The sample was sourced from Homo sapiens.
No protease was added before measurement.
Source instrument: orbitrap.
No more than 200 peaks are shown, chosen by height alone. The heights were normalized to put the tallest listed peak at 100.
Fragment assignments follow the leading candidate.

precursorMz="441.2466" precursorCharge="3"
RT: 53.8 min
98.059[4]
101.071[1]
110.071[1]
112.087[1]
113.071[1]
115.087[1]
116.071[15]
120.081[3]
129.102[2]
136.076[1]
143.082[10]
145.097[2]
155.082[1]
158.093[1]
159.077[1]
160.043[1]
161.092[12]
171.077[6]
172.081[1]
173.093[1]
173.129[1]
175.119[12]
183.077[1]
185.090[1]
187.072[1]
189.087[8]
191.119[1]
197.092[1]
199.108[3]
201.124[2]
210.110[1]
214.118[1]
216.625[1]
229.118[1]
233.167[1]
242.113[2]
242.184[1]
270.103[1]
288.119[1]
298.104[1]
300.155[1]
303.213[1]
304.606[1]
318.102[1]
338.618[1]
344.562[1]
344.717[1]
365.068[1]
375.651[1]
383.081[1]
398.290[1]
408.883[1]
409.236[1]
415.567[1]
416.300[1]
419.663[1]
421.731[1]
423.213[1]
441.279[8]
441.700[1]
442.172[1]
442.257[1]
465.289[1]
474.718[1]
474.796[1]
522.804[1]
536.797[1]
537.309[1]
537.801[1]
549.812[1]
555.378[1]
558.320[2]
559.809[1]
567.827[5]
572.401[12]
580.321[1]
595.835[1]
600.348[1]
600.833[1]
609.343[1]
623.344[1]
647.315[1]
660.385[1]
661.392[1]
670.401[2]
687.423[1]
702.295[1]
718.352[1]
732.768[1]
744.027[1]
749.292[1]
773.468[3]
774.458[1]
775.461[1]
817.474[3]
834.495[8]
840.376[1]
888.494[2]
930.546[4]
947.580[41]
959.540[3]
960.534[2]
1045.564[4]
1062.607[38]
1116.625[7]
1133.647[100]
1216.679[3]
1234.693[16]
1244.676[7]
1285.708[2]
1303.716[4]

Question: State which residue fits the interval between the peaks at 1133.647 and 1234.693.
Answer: Gap 101.046: threonine (T), residue mass 101.048.

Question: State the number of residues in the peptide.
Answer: Residues: 11.

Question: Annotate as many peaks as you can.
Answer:
175.119  y1 +R
303.213  y2 +K
416.300  y3 +I
572.401  y4 +R
687.423  y5 +D
834.495  y6 +F
947.580  y7 +I
1062.607  y8 +D
1133.647  y9 +A
1234.693  y10 +T
189.087  b2 +ST
158.093  y1-NH3
398.290  y3-H2O
555.378  y4-NH3
670.401  y5-NH3
817.474  y6-NH3
409.236  y6-NH3 2+
930.546  y7-NH3
465.289  y7-H2O 2+
522.804  y8-H2O 2+
1116.625  y9-NH3
558.320  y9-H2O 2+
1216.679  y10-H2O
609.343  y10-NH3 2+
171.077  b2-H2O
242.113  b3-H2O
161.092  a2
145.097  internal-TA-CO
155.082  internal-TA-H2O
159.077  internal-AD-CO
173.093  internal-TA
187.072  internal-AD
201.124  internal-DI-CO
229.118  internal-DI
242.184  internal-IK
288.119  internal-TAD
300.155  internal-ADI
112.087  Imm-R-NH3
120.081  Imm-F
172.081  b2-H2O isotope

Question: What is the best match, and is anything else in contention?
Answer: STADIFDRIKR
Estimated confidence: 0.99
Other candidates: none

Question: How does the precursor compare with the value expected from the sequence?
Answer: Calc. m/z 441.2456, error +2.2 ppm.

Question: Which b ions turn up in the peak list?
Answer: b2.

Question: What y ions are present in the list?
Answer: y1, y2, y3, y4, y5, y6, y7, y8, y9 and y10.

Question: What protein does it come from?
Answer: Isthmin-1 (ISM1, B1AKI9), residues 333 to 343.